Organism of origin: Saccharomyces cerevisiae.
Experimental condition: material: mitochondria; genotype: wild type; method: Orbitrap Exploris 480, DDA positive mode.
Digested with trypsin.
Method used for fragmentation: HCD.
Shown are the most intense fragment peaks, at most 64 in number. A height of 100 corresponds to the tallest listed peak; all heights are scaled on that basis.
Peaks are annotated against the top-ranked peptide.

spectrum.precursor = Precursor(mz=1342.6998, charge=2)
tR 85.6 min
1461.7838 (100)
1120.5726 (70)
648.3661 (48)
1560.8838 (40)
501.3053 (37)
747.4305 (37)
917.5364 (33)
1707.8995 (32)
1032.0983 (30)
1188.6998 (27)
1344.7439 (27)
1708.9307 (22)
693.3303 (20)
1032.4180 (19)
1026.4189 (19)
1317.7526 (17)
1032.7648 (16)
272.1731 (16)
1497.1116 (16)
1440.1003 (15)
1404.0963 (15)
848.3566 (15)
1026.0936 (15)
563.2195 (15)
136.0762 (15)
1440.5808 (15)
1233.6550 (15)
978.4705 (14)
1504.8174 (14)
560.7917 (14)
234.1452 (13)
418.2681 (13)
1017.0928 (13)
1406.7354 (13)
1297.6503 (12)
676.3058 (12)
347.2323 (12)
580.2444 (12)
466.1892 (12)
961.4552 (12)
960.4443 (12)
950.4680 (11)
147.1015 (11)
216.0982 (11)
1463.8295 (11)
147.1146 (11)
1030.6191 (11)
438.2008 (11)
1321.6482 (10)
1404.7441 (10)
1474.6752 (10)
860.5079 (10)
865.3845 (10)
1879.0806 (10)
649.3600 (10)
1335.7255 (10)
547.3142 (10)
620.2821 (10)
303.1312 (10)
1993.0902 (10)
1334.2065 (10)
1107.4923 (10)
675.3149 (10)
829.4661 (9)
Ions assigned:
y1: 147.1146
y3: 347.2323
y4: 418.2681
y5: 547.3142
y6: 648.3661
y7: 747.4305
y8: 860.5079
y9: 917.5364
y10: 1030.6191
y12: 1188.6998
y13: 1317.7526
y14: 1404.7441
y15: 1461.7838
y16: 1560.8838
y17: 1707.8995
b4: 303.1312
b5: 466.1892
b6: 580.2444
b7: 693.3303
b6-NH3: 563.2195
b7-H2O: 675.3149
b7-NH3: 676.3058
b10-NH3: 960.4443
b11-NH3: 1107.4923
a5: 438.2008
precursor-NH3^2: 1334.2065
internal SAG: 216.0982
Imm-Y: 136.0762
b10-NH3 M+1: 961.4552
Leading candidate: SSAGYNLNGLFVGSEGTLGIVTEATVK
Certainty: 0.99
Alternatives: none
Formula: C118H190N30O41
Precursor mass error: +5.4 ppm
Share of listed intensity explained: 50%
Cleavages seen: 19 of 26
Organism: Saccharomyces cerevisiae
Neutral mass: 2683.385 Da
Stretches of unproven order: S1-G4, N8-L10, G16-T17, T25-V26